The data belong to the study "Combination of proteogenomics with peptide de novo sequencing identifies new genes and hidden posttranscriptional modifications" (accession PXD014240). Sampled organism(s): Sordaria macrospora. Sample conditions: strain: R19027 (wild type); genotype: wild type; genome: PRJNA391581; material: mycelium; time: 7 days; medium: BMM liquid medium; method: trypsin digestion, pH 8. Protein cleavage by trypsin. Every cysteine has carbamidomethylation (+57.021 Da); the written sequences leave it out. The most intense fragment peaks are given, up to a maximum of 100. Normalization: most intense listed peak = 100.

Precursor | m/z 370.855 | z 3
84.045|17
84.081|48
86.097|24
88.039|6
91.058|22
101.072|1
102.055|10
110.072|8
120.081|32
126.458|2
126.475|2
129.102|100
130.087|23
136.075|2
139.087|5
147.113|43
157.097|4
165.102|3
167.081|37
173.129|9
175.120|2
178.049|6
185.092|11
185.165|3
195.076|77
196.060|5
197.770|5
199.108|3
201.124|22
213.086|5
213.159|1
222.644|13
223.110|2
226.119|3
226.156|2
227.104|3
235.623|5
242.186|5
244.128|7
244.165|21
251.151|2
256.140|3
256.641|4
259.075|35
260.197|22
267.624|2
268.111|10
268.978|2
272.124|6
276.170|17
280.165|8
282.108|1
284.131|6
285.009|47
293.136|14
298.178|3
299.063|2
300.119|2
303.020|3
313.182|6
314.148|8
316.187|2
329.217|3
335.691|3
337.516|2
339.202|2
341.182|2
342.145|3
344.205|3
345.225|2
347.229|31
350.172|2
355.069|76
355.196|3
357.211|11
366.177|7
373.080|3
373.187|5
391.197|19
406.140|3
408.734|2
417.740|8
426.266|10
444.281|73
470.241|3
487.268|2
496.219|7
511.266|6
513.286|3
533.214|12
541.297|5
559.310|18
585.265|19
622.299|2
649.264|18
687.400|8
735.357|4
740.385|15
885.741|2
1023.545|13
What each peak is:
y1: 147.113
y2: 260.197
y3: 347.229
y4: 444.281
y4²⁺: 222.644
y5: 559.310
y6: 687.400
y6²⁺: 344.205
y7²⁺: 417.740
y1-H2O: 129.102
y1-NH3: 130.087
y2-H2O: 242.186
y3-H2O: 329.217
y4-H2O: 426.266
y5-H2O: 541.297
y6-NH3²⁺: 335.691
y7-H2O²⁺: 408.734
b2-CH4SO: 213.086
b2-H2O: 259.075
b3-H2O: 406.140
b4-H2O²⁺: 267.624
b5-H2O: 649.264
a1: 102.055
internal-PSL-H2O: 280.165
internal-DPS-H2O: 282.108
internal-PSL: 298.178
internal-DPS: 300.119
internal-KDP: 341.182
internal-FKD: 391.197
Imm-E-H2O: 84.045
Imm-K-NH3: 84.081
Imm-L/I: 86.097
Imm-D: 88.039
Imm-F: 120.081
Best hit: EM(+15.99)FKDPSLK
Confidence: confident, 99%
Mods: oxidation on M2
Elemental formula: C49H79N11O16S
Protein match: isopentenyl-diphosphate Delta-isomerase (SMACR_04800, A0A8S9A3L4)
Residues: 210-218
Species: Sordaria macrospora